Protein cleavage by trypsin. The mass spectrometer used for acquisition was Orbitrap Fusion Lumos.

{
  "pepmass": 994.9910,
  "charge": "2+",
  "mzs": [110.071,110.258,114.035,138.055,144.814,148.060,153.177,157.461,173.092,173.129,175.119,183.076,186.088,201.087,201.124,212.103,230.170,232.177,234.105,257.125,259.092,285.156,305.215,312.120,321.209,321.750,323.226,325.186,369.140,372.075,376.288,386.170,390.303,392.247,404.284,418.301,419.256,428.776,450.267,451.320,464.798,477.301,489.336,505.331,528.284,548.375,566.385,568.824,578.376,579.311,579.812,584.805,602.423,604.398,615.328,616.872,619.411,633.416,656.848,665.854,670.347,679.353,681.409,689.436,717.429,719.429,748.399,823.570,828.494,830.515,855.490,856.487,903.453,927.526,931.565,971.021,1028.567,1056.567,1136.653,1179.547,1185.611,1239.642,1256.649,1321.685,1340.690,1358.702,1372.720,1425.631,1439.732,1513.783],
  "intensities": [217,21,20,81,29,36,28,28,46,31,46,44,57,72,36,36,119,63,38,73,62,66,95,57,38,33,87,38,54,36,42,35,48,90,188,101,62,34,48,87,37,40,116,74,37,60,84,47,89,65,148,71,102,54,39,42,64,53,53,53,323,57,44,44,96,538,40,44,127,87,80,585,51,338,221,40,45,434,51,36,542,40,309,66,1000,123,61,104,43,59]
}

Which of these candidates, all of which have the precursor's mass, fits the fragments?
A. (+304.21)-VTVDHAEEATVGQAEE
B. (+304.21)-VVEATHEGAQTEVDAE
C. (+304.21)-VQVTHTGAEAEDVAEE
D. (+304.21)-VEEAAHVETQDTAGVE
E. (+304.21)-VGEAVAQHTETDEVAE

Candidate A. b and y ion matches: 12 for A, 2 for B, 2 for C, 2 for D and 2 for E.

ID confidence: 0.99
Assigned peaks:
* 148.060 = y1 +E
* 404.284 = b1 +(+304.21)-V
* 505.331 = b2 +T
* 604.398 = b3 +V
* 719.429 = b4 +D
* 856.487 = b5 +H
* 927.526 = b6 +A
* 1056.567 = b7 +E
* 1185.611 = b8 +E
* 1256.649 = b9 +A
* 679.353 = b10^2+ +T
* 1513.783 = b12 +VG
* 259.092 = y2-H2O
* 670.347 = b10-H2O^2+
* 748.399 = b12-H2O^2+
* 376.288 = a1
* 828.494 = a5
* 1028.567 = a7
* 173.092 = int AT
* 173.129 = int TV-CO
* 183.076 = int AE-H2O
* 186.088 = int GQ
* 201.087 = int AE
* 201.124 = int TV
* 257.125 = int GQA
* 285.156 = int VGQ
* 386.170 = int GQAE
* 110.071 = imm. H
* 305.215 = cleaved tag